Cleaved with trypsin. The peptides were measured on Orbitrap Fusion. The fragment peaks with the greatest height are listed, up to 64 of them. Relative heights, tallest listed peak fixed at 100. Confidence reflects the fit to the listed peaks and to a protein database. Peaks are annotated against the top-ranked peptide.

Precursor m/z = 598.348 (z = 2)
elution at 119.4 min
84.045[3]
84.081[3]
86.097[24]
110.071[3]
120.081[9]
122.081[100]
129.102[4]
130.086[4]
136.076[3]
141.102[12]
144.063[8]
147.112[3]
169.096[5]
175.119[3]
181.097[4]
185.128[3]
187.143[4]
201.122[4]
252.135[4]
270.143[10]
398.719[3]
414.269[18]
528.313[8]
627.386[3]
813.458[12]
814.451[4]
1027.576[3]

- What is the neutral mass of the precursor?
  1194.681 Da, where the mass equals 2 times (m/z − 1.00728).

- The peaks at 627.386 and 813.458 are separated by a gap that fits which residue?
  Taking the difference yields 186.072, in agreement with tryptophan (W), residue mass 186.079.

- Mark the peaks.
  147.112 = y1, 414.269 = y4, 528.313 = y5, 627.386 = y6, 813.458 = y7, 169.096 = b2, 270.143 = b3, 129.102 = y1-H2O, 130.086 = y1-NH3, 398.719 = y7-NH3^2, 252.135 = b3-H2O, 141.102 = a2, 84.081 = Imm-K-NH3, 86.097 = Imm-L/I

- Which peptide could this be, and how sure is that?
  1. APTIWVNPGLK	99%